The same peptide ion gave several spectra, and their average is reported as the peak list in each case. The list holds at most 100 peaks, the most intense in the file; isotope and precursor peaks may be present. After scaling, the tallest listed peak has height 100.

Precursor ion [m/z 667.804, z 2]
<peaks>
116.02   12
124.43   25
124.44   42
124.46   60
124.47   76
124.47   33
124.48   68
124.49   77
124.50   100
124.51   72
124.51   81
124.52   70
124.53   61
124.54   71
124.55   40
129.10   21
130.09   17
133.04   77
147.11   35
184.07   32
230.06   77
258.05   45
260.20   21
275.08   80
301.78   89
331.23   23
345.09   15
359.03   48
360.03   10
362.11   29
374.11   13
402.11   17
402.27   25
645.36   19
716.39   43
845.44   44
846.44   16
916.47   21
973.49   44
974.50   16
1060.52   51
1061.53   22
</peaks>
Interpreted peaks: 147.11 y1+ +K; 260.20 y2+ +L; 331.23 y3+ +A; 402.27 y4+ +A; 645.36 y6+ +NE; 716.39 y7+ +A; 845.44 y8+ +E; 916.47 y9+ +A; 973.49 y10+ +G; 1060.52 y11+ +S; 275.08 b2+ +C[Carbamidomethyl]N; 362.11 b3+ +S; 129.10 y1-H2O+; 130.09 y1-NH3+; 258.05 b2-NH3+; 345.09 b3-NH3+; 402.11 b4-NH3+; 133.04 a1+; 846.44 y8+ iso1; 974.50 y10+ iso1; 1061.53 y11+ iso1
Likeliest peptide: C[Carbamidomethyl]NSGAEANEAALK (prob. 0.99)
PTMs: carbamidomethylation on C1
Monoisotopic mass: 1333.5932 Da
Matched intensity: 37%
Cleavages seen: 10 of 12
Protein: Succinylornithine transaminase (astC, P77581)
Protein positions: 102-114
Stretches of unproven order: C1-N2, N8-E9

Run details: This one is from Escherichia coli. Acquired with HCD fragmentation.